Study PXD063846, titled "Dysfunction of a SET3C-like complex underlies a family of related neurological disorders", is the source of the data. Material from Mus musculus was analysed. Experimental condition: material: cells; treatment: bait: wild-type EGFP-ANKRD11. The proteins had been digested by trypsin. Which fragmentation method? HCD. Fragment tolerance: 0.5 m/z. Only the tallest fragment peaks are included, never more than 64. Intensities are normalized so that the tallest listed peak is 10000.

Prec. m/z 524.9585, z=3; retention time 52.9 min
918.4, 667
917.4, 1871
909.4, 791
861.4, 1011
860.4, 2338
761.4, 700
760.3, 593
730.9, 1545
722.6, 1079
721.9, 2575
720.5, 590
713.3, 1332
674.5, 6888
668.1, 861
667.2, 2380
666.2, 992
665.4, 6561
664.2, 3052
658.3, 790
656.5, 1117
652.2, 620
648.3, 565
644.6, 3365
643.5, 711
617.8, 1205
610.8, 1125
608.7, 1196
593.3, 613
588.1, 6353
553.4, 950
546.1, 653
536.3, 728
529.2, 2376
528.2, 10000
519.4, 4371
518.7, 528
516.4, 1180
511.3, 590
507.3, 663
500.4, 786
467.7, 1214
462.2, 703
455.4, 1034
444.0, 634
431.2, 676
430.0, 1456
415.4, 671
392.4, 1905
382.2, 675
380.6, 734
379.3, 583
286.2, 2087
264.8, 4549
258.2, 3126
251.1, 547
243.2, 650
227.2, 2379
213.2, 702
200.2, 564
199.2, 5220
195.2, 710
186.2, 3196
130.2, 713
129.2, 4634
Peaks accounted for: 528.2 -> y5, 264.8 -> y5(2+), 656.5 -> y6, 713.3 -> y7, 909.4 -> y9, 455.4 -> y9(2+), 519.4 -> y11(2+), 588.1 -> y12(2+), 392.4 -> y12(3+), 644.6 -> y13(2+), 467.7 -> y14(3+), 286.2 -> b2, 536.3 -> b4, 593.3 -> b5, 664.2 -> b6, 761.4 -> b7, 860.4 -> b8, 917.4 -> b9, 258.2 -> a2, 529.2 -> y5 isotope, 861.4 -> b8 isotope, 918.4 -> b9 isotope
Peptide: D[Carbamidomethyl]LIHGAPVGKPAANR
Probability correct: 0.35
Other possibilities: [Carbamidomethyl]-DLIHGAPVGKPAANR (0.25); other (0.40)
Neutral mass: 1571.854 Da